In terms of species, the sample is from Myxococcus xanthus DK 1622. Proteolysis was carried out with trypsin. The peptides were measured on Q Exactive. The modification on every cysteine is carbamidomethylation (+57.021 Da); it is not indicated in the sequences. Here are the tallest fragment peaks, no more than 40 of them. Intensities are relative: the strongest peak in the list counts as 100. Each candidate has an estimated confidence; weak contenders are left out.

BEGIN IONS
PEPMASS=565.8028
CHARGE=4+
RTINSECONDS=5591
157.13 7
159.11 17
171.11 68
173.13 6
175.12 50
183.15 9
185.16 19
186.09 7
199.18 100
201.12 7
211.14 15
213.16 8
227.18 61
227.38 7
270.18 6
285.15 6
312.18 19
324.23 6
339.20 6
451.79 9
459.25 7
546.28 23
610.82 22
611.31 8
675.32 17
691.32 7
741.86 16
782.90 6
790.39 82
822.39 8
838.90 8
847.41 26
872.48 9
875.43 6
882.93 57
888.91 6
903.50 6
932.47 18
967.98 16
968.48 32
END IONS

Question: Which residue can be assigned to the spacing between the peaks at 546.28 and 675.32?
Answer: The match is glutamate (E): gap 129.04, residue mass 129.04.

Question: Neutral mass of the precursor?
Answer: Mass (neutral) 2259.182 Da, computed as (m/z − 1.00728) × 4.

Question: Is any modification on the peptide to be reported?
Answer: No reportable modification.

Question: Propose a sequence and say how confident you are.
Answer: LLVAVANPFDRELFESFHR [high]

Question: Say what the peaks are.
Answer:
int. VA	171.11
y1	175.12
int. LV-CO	185.16
int. AN	186.09
a2	199.18
int. LV	213.16
b2	227.18
int. VAV	270.18
int. VAN	285.15
y2	312.18
y3	459.25
y4	546.28
y9 2+	610.82
y5	675.32
y11 2+	741.86
y12 2+	790.39
y6	822.39
y13-NH3 2+	838.90
y13 2+	847.41
y14 2+	882.93
y15 2+	932.47
y16 2+	967.98
y16 2+ isotope	968.48

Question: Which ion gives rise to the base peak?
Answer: What appears at m/z 199.18 is a2, namely the first 2 residues (LL), charge 1+, minus CO.

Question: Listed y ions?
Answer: y1, y2, y3, y4, y5, y6, y9, y11, y12, y13, y14, y15 and y16.

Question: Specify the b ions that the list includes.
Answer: b2.